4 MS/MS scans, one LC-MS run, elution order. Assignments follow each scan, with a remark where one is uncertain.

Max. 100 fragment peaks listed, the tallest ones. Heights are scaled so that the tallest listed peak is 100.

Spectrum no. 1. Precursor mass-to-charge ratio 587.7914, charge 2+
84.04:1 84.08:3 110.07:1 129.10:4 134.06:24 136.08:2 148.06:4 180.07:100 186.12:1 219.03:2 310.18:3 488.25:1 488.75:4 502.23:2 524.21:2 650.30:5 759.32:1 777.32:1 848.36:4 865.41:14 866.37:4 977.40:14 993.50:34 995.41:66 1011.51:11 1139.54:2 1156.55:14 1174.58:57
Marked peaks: none made
Proposed sequence: no peptide assigned
Measured neutral mass: 1173.568 Da

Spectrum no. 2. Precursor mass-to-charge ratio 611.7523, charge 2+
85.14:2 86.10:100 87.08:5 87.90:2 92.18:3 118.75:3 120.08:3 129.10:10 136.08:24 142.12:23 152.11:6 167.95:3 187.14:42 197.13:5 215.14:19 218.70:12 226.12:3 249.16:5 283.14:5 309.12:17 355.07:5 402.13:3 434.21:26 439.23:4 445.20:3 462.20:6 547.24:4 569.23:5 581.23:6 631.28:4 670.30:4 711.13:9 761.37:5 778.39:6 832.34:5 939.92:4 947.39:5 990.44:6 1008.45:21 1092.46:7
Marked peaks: none made
Proposed sequence: no confident match
Measured neutral mass: 1221.490 Da

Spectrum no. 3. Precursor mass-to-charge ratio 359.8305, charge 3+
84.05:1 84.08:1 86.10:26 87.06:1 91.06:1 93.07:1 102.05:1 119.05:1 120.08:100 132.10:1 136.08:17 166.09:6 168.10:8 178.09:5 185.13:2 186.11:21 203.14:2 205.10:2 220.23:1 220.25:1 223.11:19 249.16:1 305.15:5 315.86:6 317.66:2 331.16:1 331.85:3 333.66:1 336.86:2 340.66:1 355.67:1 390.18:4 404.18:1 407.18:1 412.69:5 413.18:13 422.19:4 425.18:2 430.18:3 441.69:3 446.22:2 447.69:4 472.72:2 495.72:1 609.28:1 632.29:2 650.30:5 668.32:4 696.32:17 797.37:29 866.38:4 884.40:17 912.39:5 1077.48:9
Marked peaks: none made
Proposed sequence: no reliable match
Measured neutral mass: 1076.470 Da

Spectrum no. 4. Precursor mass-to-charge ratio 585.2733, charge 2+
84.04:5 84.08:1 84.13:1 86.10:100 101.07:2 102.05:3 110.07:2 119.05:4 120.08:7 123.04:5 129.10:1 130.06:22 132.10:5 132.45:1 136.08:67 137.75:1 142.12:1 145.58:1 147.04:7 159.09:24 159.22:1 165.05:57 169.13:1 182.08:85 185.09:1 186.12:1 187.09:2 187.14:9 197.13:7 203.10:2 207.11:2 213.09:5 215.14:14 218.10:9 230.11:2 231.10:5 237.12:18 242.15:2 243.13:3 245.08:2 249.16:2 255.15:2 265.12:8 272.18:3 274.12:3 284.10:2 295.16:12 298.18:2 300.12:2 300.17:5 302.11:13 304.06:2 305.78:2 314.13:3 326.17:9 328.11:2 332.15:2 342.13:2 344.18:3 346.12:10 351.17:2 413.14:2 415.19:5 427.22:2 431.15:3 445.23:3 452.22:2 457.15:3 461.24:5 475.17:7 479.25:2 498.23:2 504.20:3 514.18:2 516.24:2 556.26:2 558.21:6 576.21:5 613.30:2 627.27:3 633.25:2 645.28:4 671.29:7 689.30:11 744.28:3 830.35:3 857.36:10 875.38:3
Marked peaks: y1 +Y (182.08), y2 +L (295.16), b2 +LT (215.14), b3 +E (344.18), b4 +T (445.23), b6 +ED (689.30), b7 +W (875.38), b2-H2O (197.13), b3-H2O (326.17), b4-H2O (427.22), b5-H2O (556.26), b6-H2O (671.29), b7-H2O (857.36), a2 (187.14), internal TE-CO (203.10), internal TE-H2O (213.09), internal TE (231.10), internal ED (245.08), internal WL-CO (272.18), internal DW-CO (274.12), internal WL (300.17), internal DW (302.11), internal TET-H2O (314.13), internal TED-H2O (328.11), internal TET (332.15), internal TED (346.12), internal EDW-H2O (413.14), internal EDW (431.15), internal ETED (475.17), imm(E-H2O) (84.04), imm(L/I) (86.10), imm(E) (102.05), imm(Y) (136.08), imm(W) (159.09)
Proposed sequence: LTETEDWLY (95%)
Explained intensity: 65%
Measured neutral mass: 1168.532 Da

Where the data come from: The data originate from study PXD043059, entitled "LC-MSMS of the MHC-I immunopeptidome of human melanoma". The origin of the sample is Homo sapiens. Sample details: extract: MHC class I immunoprecipitated peptides. Prep note: protease digestion skipped. The measurements were made on orbitrap.